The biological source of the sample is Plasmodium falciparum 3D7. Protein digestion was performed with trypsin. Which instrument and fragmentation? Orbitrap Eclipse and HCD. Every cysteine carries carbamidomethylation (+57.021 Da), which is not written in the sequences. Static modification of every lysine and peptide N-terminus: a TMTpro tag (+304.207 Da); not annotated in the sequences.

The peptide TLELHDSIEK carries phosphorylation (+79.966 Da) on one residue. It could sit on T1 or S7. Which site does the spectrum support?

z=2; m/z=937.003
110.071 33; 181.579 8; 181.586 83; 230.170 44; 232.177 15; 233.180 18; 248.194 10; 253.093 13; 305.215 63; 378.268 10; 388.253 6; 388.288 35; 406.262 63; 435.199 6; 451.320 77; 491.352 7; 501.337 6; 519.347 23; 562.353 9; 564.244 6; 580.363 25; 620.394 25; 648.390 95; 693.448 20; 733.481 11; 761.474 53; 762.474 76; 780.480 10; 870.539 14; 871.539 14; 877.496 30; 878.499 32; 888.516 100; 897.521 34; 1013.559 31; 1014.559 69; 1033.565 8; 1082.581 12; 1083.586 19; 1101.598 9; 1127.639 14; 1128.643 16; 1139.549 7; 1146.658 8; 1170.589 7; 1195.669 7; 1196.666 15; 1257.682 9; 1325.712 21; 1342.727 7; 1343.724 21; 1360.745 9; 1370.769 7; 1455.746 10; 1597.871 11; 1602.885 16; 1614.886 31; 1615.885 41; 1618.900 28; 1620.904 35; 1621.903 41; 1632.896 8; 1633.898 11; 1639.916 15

Agreement with b1+ at 406.262, b3+ at 648.390 and b4+ at 761.474 is found for S7 but not for T1. The peptide is TLELHDS(ph)IEK; the site is S7.

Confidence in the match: 0.99
Fragment annotation: immonium H = 110.071 | int(HD) = 253.093 | tag ion = 305.215 | a1+ = 378.268 | b1+ = 406.262 | y1+ = 451.320 | a2+ = 491.352 | b2-H2O+ = 501.337 | b2+ = 519.347 | y2-H2O+ = 562.353 | y2+ = 580.363 | a3+ = 620.394 | b3+ = 648.390 | y3+ = 693.448 | a4+ = 733.481 | b4+ = 761.474 | y4-H3PO4+ = 762.474 | y5-H3PO4+ = 877.496 | y5-H3PO4+ 13C = 878.499 | b6+ = 1013.559 | y6-H3PO4+ = 1014.559 | b7-H3PO4+ = 1082.581 | y7-H3PO4+ = 1127.639 | y7-H3PO4+ 13C = 1128.643 | b8-H3PO4+ = 1195.669